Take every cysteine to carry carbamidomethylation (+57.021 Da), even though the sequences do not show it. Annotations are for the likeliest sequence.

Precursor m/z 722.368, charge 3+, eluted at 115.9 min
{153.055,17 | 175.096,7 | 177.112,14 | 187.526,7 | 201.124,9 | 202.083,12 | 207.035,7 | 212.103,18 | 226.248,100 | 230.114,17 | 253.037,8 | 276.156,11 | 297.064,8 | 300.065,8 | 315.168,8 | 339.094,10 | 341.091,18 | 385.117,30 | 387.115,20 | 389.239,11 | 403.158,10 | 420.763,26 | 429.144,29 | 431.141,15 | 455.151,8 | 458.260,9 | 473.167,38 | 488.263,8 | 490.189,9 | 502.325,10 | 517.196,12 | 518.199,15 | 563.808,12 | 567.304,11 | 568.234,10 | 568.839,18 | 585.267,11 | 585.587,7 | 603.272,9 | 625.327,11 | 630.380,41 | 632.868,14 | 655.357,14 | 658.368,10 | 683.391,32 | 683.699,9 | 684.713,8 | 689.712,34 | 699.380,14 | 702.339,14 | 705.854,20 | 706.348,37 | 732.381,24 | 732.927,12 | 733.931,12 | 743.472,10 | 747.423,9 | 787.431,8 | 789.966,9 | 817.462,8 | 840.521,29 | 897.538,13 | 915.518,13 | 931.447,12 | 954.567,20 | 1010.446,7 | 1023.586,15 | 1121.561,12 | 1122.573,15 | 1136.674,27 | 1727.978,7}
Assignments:
| m/z | ion |
|---|---|
| 201.124 | internal SL |
| 202.083 | b3+ |
| 212.103 | internal GGP |
| 230.114 | internal TQ |
| 276.156 | y2+ |
| 315.168 | internal NSL |
| 389.239 | y3+ |
| 403.158 | b5+ |
| 420.763 | y8++ |
| 473.167 | b6-NH3+ |
| 490.189 | b6+ |
| 502.325 | y4+ |
| 568.839 | y12-H3PO4++ |
| 585.267 | b7-H2O+ |
| 603.272 | b7+ |
| 630.380 | y6+ |
| 632.868 | y13-H3PO4++ |
| 683.391 | y14-H3PO4++ |
| 689.712 | p-H3PO4+++ |
| 702.339 | b8+ |
| 732.381 | y14++ |
| 732.927 | y15-H3PO4++ |
| 743.472 | y7+ |
| 840.521 | y8+ |
| 897.538 | y9+ |
| 931.447 | b10+ |
| 954.567 | y10+ |
| 1023.586 | y11-H3PO4+ |
| 1121.561 | y11+ |
| 1122.573 | y11+ 13C |
| 1136.674 | y12-H3PO4+ |
Proposed peptides:
1. SGGSNSLVTQLS[Phospho]GGPLGALLEK (confidence 0.99)
Modified residues: phosphorylation on S12 | Calculated monoisotopic mass: 2164.0777 Da | Explained intensity: 48% | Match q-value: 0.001 | Stretches of unproven order: S1-G3, S4-N5, T9-Q10, G17-A18, E21-K22

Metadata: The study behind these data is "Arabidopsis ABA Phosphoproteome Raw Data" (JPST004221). Organism(s): Arabidopsis thaliana. The sample: strain: Col-0; genotype: wild type; material: shoot; treatment: abscisic acid (ABA); dose: 50 µM; time: 90 min; extract: phosphopeptide enrichment (HAMMOC). Protein cleavage by trypsin. The spectra come from Q Exactive, and fragmentation was by HCD.